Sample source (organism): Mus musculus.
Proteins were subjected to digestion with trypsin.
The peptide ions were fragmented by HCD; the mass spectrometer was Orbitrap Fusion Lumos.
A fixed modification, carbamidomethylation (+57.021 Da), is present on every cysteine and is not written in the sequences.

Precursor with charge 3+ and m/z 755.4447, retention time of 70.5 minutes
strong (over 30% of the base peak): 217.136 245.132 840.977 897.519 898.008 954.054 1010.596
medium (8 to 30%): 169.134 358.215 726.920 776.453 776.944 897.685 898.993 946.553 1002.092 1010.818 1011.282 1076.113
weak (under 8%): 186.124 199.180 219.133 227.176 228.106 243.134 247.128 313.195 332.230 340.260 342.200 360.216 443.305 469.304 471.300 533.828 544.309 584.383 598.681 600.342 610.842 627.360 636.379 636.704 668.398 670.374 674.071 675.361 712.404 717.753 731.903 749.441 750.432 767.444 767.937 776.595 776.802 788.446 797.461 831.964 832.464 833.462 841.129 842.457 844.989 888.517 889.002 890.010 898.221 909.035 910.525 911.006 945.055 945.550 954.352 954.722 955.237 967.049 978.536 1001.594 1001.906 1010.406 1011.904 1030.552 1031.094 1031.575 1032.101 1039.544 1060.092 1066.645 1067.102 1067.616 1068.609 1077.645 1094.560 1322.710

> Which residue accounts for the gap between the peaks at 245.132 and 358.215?
The spacing of 113.083 matches leucine or isoleucine (L/I), whose residue mass is 113.084.

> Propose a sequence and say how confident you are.
1. LMLLLEVISGERLPRPDKGK 99%

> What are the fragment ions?
332.230 [y3 +KGK], 544.309 [y5 +PD], 797.461 [y7 +PR], 1066.645 [y9 +RL], 533.828 [y9++], 670.374 [y12++ +SGE], 726.920 [y13++ +I], 776.453 [y14++ +V], 840.977 [y15++ +E], 897.519 [y16++ +L], 954.054 [y17++ +L], 1010.596 [y18++ +L], 674.071 [y18+++], 1076.113 [y19++ +M], 245.132 [b2 +LM], 358.215 [b3 +L], 471.300 [b4 +L], 584.383 [b5 +L], 967.049 [b17++], 1031.094 [b18++ +K], 186.124 [y2-H2O], 1322.710 [y12-NH3], 767.444 [y14-H2O++], 767.937 [y14-NH3++], 831.964 [y15-H2O++], 832.464 [y15-NH3++], 888.517 [y16-H2O++], 889.002 [y16-NH3++], 945.055 [y17-H2O++], 945.550 [y17-NH3++], 1001.594 [y18-H2O++], 1002.092 [y18-NH3++], 1067.102 [y19-H2O++], 1067.616 [y19-NH3++], 217.136 [a2], 443.305 [a4], 749.441 [p-H2O+++], 199.180 [int(LL-CO)], 227.176 [int(LL)], 243.134 [int(LE)], 340.260 [int(LLL)], 342.200 [int(LEV)], 469.304 [int(LLLE)]